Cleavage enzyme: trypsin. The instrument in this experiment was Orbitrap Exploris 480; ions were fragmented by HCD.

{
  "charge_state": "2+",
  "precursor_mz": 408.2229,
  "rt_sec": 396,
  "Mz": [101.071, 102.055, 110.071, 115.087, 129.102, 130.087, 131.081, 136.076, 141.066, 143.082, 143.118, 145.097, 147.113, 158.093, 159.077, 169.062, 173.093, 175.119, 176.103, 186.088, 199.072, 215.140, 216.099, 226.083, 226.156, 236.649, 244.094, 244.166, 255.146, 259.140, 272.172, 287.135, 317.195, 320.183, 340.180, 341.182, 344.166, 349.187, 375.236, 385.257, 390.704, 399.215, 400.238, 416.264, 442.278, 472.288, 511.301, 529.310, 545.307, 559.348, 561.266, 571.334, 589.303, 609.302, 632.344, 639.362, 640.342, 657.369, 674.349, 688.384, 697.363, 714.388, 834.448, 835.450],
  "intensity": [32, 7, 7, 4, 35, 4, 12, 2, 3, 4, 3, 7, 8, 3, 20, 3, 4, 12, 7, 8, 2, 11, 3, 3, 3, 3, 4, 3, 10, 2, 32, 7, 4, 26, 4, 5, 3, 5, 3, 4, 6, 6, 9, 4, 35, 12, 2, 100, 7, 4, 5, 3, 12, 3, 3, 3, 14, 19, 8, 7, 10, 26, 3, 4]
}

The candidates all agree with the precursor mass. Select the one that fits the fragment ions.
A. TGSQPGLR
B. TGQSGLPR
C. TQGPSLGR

Result: B, TGQSGLPR.

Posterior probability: 99%
Ions assigned: y(5) 529.31, y(4) 442.28, y(2) 272.17, immonium Q 101.07, y(6)-H2O++ 320.18, y(7) 714.39, b(2) 159.08, y(6) 657.37, y(6)-NH3 640.34, a(2) 131.08, y(1) 175.12, y(2)-NH3 255.15, y(7)-NH3 697.36, internal GQ 186.09, b(3) 287.14, p-H2O++ 399.22, y(7)-NH3++ 349.19, y(3) 385.26, y(6)-H2O 639.36, y(1)-NH3 158.09, internal QS 216.10, b(2)-H2O 141.07, y(5)-H2O 511.30, a(3) 259.14